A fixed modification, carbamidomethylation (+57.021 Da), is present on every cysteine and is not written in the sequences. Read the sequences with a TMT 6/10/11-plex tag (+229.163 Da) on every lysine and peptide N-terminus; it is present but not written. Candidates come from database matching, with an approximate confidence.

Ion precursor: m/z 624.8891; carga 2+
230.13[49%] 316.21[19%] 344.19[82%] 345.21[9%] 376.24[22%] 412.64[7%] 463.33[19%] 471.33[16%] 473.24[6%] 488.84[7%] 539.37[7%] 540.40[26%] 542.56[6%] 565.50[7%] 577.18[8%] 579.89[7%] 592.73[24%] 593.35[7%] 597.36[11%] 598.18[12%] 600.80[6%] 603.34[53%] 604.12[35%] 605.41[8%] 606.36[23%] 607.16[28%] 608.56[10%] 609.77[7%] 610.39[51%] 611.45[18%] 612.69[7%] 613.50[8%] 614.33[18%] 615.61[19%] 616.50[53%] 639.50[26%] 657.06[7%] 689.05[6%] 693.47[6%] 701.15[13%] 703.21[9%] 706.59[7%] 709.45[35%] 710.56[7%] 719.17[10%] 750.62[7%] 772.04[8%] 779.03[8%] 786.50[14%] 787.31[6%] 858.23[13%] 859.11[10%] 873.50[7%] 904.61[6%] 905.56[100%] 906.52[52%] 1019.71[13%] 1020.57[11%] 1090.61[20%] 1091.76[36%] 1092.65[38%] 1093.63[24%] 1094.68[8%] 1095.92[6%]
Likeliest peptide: NPVVFSK
Assignment confidence: confident, 98%
Mods: only the fixed ones
Elemental formula: C53[13C]8H99N11[15N]2O14
Theoretical neutral mass: 1247.7644 Da
Backbone bonds with an ion: 5 of 6
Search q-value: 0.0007
Organism: Homo sapiens
What each peak is:
230.13[49%](n/a) 316.21[19%](a1) 344.19[82%](b1) 345.21[9%](n/a) 376.24[22%](y1) 412.64[7%](n/a) 463.33[19%](y2) 471.33[16%](n/a) 473.24[6%](n/a) 488.84[7%](n/a) 539.37[7%](n/a) 540.40[26%](b3) 542.56[6%](n/a) 565.50[7%](n/a) 577.18[8%](n/a) 579.89[7%](n/a) 592.73[24%](n/a) 593.35[7%](y3-NH3) 597.36[11%](n/a) 598.18[12%](n/a) 600.80[6%](n/a) 603.34[53%](n/a) 604.12[35%](n/a) 605.41[8%](n/a) 606.36[23%](n/a) 607.16[28%](n/a) 608.56[10%](n/a) 609.77[7%](n/a) 610.39[51%](y3) 611.45[18%](y3 iso1) 612.69[7%](n/a) 613.50[8%](n/a) 614.33[18%](n/a) 615.61[19%](n/a) 616.50[53%](n/a) 639.50[26%](b4) 657.06[7%](n/a) 689.05[6%](n/a) 693.47[6%](n/a) 701.15[13%](n/a) 703.21[9%](n/a) 706.59[7%](n/a) 709.45[35%](y4) 710.56[7%](y4 iso1) 719.17[10%](n/a) 750.62[7%](n/a) 772.04[8%](n/a) 779.03[8%](n/a) 786.50[14%](b5) 787.31[6%](b5 iso1) 858.23[13%](n/a) 859.11[10%](n/a) 873.50[7%](b6) 904.61[6%](n/a) 905.56[100%](y6) 906.52[52%](y6 iso1) 1019.71[13%](n/a) 1020.57[11%](n/a) 1090.61[20%](n/a) 1091.76[36%](n/a) 1092.65[38%](n/a) 1093.63[24%](n/a) 1094.68[8%](n/a) 1095.92[6%](n/a)

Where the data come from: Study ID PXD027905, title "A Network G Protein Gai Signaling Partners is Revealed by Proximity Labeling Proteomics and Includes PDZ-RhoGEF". Sample source (organism): Homo sapiens. Proteolytic enzyme: trypsin. MS instrument: Orbitrap Fusion | fragmentation: CID. Fragment tolerance: 0.5 m/z.